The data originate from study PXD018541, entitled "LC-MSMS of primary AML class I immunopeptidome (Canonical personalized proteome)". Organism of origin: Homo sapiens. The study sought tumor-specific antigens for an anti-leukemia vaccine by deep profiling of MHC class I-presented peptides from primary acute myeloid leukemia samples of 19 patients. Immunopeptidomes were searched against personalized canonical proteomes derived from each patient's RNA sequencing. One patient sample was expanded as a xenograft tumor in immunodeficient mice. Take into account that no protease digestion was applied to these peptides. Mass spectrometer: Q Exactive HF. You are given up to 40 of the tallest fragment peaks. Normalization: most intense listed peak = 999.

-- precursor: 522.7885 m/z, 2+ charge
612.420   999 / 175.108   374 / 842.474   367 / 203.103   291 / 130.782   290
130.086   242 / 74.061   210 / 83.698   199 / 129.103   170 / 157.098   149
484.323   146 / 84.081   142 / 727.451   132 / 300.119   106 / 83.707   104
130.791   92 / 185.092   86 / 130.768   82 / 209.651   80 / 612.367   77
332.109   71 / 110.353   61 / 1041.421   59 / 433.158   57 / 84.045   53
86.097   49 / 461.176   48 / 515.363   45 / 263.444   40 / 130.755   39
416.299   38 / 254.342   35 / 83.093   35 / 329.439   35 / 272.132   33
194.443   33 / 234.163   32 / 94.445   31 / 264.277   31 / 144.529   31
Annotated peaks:
416.299  y3
515.363  y4
612.420  y5
727.451  y6
842.474  y7
203.103  b2
433.158  b4
129.103  y1-H2O
130.086  y1-NH3
185.092  b2-H2O
300.119  b3-H2O
74.061  a1
175.108  a2
332.109  internal-TDD
84.081  imm. K-NH3
86.097  imm. L/I
Match: TTDDPVIRK, very strong
Mods: none
Elemental formula: C44H77N13O16
Cleavages seen: 5 of 8
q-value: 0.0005